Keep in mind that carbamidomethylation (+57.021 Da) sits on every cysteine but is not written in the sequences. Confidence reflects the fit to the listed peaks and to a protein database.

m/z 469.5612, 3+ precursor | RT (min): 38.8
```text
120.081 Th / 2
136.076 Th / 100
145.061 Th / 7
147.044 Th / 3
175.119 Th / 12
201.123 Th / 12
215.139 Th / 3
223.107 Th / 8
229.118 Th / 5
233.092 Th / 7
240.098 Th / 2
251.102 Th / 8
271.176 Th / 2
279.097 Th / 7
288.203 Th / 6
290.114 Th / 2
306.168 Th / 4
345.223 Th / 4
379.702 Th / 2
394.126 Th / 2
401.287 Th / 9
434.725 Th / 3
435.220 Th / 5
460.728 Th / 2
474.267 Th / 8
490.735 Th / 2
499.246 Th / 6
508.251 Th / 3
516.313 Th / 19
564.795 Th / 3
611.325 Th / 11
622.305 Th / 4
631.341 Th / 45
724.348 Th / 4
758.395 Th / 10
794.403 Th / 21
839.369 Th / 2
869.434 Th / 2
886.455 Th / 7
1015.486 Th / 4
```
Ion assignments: 120.081 (imm. F); 136.076 (imm. Y); 175.119 (y1); 201.123 (DL-28 internal); 229.118 (DL internal); 251.102 (a2); 279.097 (b2); 306.168 (y5^2); 345.223 (y3); 379.702 (y6^2); 434.725 (y7-18^2); 435.220 (y7-17^2); 474.267 (y4); 499.246 (y8-18^2); 508.251 (y8^2); 564.795 (y9^2); 611.325 (y5); 622.305 (y10^2); 758.395 (y6); 869.434 (y7-17); 886.455 (y7); 1015.486 (y8)
Possible peptides:
#1 YDLEQFHEAVR - 0.99
Mods: none
Calculated monoisotopic mass: 1405.6626 Da
Error: -0.6 ppm
Intensity explained: 60%
Cleavages seen: 9 of 10
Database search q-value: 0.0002
Order taken from the database: A9-V10

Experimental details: Experimental condition: organism: Metallosphaera javensis and Candidatus Micrarchaeota ARM-1; material: whole cells; treatment: co-culture with symbiont ARM-1. Proteolytic enzyme: trypsin. Instrument and fragmentation method: Orbitrap Exploris 480, HCD.